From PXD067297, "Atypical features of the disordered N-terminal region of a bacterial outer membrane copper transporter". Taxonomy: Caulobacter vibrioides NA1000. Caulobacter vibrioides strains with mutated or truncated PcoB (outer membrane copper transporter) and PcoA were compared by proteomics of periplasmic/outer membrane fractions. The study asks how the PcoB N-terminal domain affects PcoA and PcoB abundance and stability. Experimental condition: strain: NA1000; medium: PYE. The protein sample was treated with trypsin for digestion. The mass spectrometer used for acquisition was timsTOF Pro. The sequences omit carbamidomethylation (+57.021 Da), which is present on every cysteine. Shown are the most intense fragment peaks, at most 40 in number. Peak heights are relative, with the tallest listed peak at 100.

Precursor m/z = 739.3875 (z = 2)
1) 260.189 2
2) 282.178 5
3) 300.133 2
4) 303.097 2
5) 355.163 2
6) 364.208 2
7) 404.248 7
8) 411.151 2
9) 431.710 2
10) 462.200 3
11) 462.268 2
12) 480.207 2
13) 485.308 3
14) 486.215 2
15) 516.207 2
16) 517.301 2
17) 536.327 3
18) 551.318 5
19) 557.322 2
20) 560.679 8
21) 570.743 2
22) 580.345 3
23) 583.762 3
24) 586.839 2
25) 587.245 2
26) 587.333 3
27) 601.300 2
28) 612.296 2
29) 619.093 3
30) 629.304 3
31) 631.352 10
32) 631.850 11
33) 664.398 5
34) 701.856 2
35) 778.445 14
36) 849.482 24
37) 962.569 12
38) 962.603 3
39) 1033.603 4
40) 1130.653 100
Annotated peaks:
404.248 → y4
516.207 → b5
517.301 → y10(2+)
551.318 → y5
557.322 → y11-17(2+)
580.345 → internal PALANL
601.300 → a6
629.304 → b6
631.352 → y12(2+)
631.850 → y12(2+) isotope
664.398 → y6
778.445 → y7
849.482 → y8
962.569 → y9
1033.603 → y10
1130.653 → y11
Peptide matches:
1. SEMPALANLFGTVK: high
Mods: none
Theoretical neutral mass: 1476.7647 Da
Precursor error: -2.8 ppm
Matched intensity: 76%
Cleavages seen: 9 of 13
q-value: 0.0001
Protein match: 3-polyprenyl-4-hydroxybenzoate decarboxylase (CCNA_00315, A0A0H3C3A6)
Position in protein: 60-73
Order not shown by the fragments: S1-E2, G11-K14